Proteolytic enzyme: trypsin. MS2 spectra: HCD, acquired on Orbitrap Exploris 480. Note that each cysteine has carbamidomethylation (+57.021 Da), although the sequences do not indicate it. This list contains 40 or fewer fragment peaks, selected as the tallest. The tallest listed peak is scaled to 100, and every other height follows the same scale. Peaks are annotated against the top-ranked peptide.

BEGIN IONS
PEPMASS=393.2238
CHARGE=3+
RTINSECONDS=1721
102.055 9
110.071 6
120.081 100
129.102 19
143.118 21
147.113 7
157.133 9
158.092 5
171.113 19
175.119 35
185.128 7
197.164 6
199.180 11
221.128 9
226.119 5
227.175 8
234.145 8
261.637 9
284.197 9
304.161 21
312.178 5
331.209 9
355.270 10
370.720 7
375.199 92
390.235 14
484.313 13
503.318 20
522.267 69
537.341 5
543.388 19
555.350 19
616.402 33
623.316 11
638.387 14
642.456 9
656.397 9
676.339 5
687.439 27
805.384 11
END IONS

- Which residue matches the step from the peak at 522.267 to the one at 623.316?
  The distance between the peaks is 101.049, which fits the residue mass of threonine (T), 101.048.

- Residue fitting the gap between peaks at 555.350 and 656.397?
  The spacing comes out at 101.047. That corresponds to threonine (T), residue mass 101.048.

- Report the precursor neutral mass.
  1176.650 Da = 3 × (m/z − 1.00728).

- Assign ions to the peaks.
  175.119: y(1), 304.161: y(2), 375.199: y(3), 522.267: y(4), 261.637: y(4)++, 623.316: y(5), 355.270: b(3), 484.313: b(4), 555.350: b(5), 656.397: b(6), 158.092: y(1)-NH3, 676.339: y(6)-H2O, 805.384: y(7)-H2O, 234.145: b(4)-NH3++, 537.341: b(5)-H2O, 638.387: b(6)-H2O, 199.180: int LI-CO, 227.175: int LI, 102.055: Imm-E, 120.081: Imm-F

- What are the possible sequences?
  KLIEATFAER
Confidence: 0.99

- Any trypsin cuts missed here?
  The missed-cleavage count is 1, with no cut after K1.

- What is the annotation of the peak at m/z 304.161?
  Peak at m/z 304.161, assigned y(2): the last 2 residues (ER), charge 1+.

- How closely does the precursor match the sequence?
  By calculation the m/z is 393.2240, which means an error of -0.6 ppm.